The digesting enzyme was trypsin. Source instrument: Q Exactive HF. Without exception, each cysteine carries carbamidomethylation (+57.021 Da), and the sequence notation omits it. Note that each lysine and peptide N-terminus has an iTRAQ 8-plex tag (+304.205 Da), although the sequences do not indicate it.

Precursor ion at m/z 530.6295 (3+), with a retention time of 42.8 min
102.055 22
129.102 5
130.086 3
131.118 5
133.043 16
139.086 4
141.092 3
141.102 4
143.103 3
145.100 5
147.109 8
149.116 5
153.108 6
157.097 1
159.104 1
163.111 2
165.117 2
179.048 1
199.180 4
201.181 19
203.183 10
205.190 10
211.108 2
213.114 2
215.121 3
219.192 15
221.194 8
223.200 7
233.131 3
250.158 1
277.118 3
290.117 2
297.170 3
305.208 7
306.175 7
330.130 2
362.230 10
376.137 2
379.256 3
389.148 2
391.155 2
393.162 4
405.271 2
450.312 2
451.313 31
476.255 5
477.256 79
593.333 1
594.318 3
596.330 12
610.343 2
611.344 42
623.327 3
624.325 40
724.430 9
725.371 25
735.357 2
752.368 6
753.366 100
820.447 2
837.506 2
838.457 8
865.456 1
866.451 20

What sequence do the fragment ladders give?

The 3+ precursor ion, m/z 530.6295, has neutral mass 1588.867 Da.

Take water plus a proton (19.018) as the start and read the y series from the C-terminus:
y1 451.313: +432.295 = K(+304.21)
y2 611.344: +160.031 = C(+57.02)
y3 724.430: +113.086 = L/I
y4 837.506: +113.076 = L/I
Beyond the last y ion, up to the whole peptide (MH+): 752.37 = a gap, not read here

In the b series, reading runs from the N-terminus and begins at a proton (1.007):
b1 362.230: +361.223 = G with the terminal +304.21
b2 477.256: +115.026 = D
b3 624.325: +147.069 = F
b4 753.366: +129.041 = E
b5 866.451: +113.085 = L/I
Taking water and the last b ion from MH+ leaves 705.41 = a gap, not read here

GDFELLCK, calculated mass 1588.874 Da, is the peptide that was matched. The mass differences alone cannot distinguish L from I.

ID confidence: 99%
Peak labels:
* 753.366 = b4
* 477.256 = b2
* 611.344 = y2
* 624.325 = b3
* 451.313 = y1
* 725.371 = a4
* 102.055 = imm. E
* 866.451 = b5
* 133.043 = imm. C(cam)
* 596.330 = a3
* 362.230 = b1
* 724.430 = y3
* 838.457 = a5
* 306.175 = y2^2
* 305.208 = whole tag
* 277.118 = int. FE
* 594.318 = y2-NH3
* 735.357 = b4-H2O
* 837.506 = y4
* 593.333 = y2-H2O